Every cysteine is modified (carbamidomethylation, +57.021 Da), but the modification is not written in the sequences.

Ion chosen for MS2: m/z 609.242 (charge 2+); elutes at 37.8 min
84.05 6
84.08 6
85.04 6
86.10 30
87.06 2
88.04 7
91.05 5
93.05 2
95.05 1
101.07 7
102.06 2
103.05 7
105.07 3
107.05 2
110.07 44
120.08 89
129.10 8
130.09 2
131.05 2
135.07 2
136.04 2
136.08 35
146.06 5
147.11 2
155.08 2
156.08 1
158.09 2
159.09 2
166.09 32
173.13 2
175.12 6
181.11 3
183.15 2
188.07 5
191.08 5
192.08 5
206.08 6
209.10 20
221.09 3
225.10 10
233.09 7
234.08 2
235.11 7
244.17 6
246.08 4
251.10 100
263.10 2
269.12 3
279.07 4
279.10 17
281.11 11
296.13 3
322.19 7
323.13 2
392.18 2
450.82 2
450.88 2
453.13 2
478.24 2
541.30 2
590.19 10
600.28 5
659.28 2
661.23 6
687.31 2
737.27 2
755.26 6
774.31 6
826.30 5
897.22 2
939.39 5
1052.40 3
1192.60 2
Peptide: DYLAHSSM[Dioxidation]DF [good, 90%]
Mods: dioxidation on M8
Calculated monoisotopic mass: 1216.4707 Da
Intensity explained: 71%
Bonds covered: 7 of 9
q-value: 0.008
Organism: Homo sapiens
Peak identities: 166.09 = y1, 281.11 = y2, 755.26 = y6, 826.30 = y7, 939.39 = y8, 279.10 = b2, 392.18 = b3, 600.28 = b5, 687.31 = b6, 1052.40 = b9, 263.10 = y2-H2O, 88.04 = a1, 251.10 = a2, 181.11 = int. AH-CO, 209.10 = int. AH, 225.10 = int. HS, 279.07 = int. M[Dioxidation]D, 296.13 = int. AHS, 322.19 = int. LAH, 453.13 = int. SSM[Dioxidation]D, 86.10 = L/I immonium, 110.07 = H immonium, 120.08 = F immonium, 136.08 = Y immonium

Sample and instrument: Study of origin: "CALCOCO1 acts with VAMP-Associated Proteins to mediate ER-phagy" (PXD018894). Sample source (organism): Homo sapiens. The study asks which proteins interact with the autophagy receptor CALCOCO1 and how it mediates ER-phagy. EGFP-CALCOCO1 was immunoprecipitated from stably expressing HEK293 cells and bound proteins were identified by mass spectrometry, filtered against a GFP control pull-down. Sample conditions: strain: Flp-In T-REx HEK293; material: cell lysate; genotype: stable expression of EGFP-CALCOCO1; treatment: bait: EGFP-CALCOCO1; extract: GFP immunoprecipitate. The sample was digested using trypsin. The measurements used Q Exactive as the mass spectrometer and HCD for fragmentation.